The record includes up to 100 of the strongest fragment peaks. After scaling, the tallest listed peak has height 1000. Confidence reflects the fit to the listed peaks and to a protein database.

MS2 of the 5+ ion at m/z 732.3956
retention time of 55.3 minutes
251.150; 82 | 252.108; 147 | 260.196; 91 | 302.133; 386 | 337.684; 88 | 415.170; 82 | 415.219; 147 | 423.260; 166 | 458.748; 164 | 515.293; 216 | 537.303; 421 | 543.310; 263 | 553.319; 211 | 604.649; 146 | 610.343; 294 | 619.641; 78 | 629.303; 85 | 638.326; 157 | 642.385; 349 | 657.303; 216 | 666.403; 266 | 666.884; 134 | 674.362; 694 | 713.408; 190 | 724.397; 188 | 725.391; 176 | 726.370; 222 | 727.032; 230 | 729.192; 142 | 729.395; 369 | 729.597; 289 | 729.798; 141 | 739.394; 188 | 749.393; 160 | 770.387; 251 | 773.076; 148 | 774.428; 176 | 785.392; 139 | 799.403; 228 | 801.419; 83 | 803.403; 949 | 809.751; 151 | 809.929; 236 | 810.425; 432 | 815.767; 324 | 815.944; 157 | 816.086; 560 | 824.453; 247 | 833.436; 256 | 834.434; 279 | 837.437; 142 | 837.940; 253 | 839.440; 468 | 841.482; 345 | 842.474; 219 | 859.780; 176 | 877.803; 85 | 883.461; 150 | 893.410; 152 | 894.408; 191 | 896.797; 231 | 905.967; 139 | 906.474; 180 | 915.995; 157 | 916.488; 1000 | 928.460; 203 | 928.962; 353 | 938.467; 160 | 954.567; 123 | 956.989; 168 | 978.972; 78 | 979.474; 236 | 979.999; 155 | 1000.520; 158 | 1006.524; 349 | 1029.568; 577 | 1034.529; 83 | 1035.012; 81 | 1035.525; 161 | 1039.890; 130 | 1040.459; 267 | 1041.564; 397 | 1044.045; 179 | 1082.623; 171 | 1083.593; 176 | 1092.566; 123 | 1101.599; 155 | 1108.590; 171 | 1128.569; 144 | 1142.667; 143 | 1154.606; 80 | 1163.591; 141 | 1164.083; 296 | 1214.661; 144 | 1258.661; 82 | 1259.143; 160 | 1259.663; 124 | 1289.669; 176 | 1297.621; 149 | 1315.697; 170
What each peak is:
260.196: y2 +IK
423.260: y3 +Y
537.303: y4 +N
674.362: y5 +H
337.684: y5²⁺
803.403: y6 +E
916.488: y7 +L
458.748: y7²⁺
1029.568: y8 +L
515.293: y8²⁺
1142.667: y9 +L
837.437: y14²⁺
905.967: y15²⁺ +H
1163.591: y20²⁺
543.310: b5
642.385: b6 +V
713.408: b7 +A
841.482: b8 +Q
954.567: b9 +I
1082.623: b10 +Q
610.343: b11²⁺ +H
666.884: b12²⁺ +I
724.397: b13²⁺ +D
824.453: b15²⁺ +VT
815.767: b22³⁺
1258.661: b23²⁺ +A
839.440: b23³⁺
785.392: y6-H2O
1154.606: y20-H2O²⁺
815.944: b15-NH3²⁺
915.995: b17-NH3²⁺
302.133: internal-TEA
415.170: internal-HNY
415.219: internal-TEAL
837.940: y14²⁺ 13C
906.474: y15²⁺ 13C
1164.083: y20²⁺ 13C
Putative peptide: KTEALVAQIQHIDVTVTHTETEALLLEHNYIK
ID confidence: 99%
Lower-ranked matches: none
Bond coverage: 21 of 31; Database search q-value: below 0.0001; Precursor neutral mass: 3656.942 Da

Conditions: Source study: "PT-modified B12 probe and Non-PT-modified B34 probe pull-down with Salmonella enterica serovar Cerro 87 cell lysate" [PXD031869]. Origin (species): Salmonella enterica subsp. enterica serovar Cerro. Pull-down of proteins from Salmonella enterica serovar Cerro 87 lysate using biotinylated DNA probes with or without phosphorothioate (PT) modification. The design compares proteins bound to the PT-modified probe (B12) with those bound to the non-PT probe (B34), which has the same sequence. Sample conditions: strain: Cerro 87; material: cell lysate pull-down; medium: LB; treatment: PT-modified DNA probe B12 pull-down. Peptides were produced with trypsin as the protease. Data were collected on Q Exactive.